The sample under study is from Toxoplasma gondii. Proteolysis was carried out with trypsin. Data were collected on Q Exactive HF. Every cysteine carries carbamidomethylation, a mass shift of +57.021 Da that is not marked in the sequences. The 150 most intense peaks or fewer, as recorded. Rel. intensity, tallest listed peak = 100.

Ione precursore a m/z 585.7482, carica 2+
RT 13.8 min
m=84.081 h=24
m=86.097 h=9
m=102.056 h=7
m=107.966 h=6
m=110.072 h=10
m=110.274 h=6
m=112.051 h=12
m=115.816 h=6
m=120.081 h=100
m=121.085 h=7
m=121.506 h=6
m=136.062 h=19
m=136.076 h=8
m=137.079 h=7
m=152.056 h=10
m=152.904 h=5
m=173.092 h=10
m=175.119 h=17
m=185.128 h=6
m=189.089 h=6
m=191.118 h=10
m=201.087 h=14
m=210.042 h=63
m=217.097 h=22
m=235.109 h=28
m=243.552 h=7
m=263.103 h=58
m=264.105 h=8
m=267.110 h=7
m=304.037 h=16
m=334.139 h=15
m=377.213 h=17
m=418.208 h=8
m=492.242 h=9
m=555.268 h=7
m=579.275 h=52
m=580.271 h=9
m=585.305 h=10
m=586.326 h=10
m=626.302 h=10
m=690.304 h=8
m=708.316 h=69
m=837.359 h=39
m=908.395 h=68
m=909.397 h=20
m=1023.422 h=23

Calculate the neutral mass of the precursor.
The m/z less the proton mass (1.00728), all multiplied by 2, is 1169.482 Da.

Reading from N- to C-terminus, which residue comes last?
Arginine (R)

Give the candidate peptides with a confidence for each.
FDAEESDTTR
Match confidence: 99%

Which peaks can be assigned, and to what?
imm E 102.056, imm F 120.081, imm F M+1 121.085, internal AE-CO 173.092, y1 175.119, internal AE 201.087, a2 235.109, b2 263.103, b2 M+1 264.105, b3 334.139, y3 377.213, y4 492.242, y5 579.275, y6-H2O 690.304, y6 708.316, y7 837.359, y8 908.395, y8 M+1 909.397, y9 1023.422

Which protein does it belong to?
Activator of hsp90 atpase 1 family protein (TGME49_244020, S8F719), residues 88 to 97.

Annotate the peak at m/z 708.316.
Assignment for m/z 708.316: y6, i.e. the last 6 residues (ESDTTR), charge 1+.

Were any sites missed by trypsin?
None were missed.

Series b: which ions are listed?
b2 and b3.